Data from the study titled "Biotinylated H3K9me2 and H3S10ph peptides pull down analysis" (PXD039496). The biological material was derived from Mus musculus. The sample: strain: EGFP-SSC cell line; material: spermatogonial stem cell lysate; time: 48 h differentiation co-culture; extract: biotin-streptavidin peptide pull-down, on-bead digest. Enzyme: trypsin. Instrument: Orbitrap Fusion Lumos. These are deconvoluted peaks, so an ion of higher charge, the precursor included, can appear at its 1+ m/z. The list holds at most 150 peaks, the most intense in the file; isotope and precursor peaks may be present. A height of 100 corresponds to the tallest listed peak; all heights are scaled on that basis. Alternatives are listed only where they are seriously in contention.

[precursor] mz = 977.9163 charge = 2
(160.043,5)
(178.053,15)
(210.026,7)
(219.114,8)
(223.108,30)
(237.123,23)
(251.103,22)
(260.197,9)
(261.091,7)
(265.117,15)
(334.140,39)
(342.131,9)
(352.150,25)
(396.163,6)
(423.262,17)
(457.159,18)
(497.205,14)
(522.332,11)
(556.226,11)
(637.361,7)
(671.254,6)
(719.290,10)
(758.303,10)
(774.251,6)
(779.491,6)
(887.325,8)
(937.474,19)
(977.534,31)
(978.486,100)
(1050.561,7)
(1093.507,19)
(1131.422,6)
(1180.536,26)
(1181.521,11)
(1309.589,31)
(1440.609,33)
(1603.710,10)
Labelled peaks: 260.197 y2, 423.262 y3, 522.332 y4, 637.361 y5, 1093.507 y9, 1180.536 y10, 1309.589 y11, 1440.609 y12, 1603.710 y13, 251.103 b2, 352.150 b3, 334.140 b3-18, 497.205 b4-18, 223.108 a2, 237.123 internal YT-28, 261.091 internal ME, 265.117 internal YT, 342.131 internal DPE, 396.163 internal TYM, 457.159 internal DPED, 556.226 internal PEDDV, 719.290 internal PEDDVY
Proposed sequence: SYTYMESDPEDDVYLK
Match confidence: 99%
Calculated mass: 1953.8190 Da
Share of listed intensity explained: 61%
From protein: Large ribosomal subunit protein uL1m (Mrpl1, Q99N96)
Location: 79-94
Observed mass: 1953.818 Da
Residues whose order the peaks leave open: S1-Y2, D8-D11, L15-K16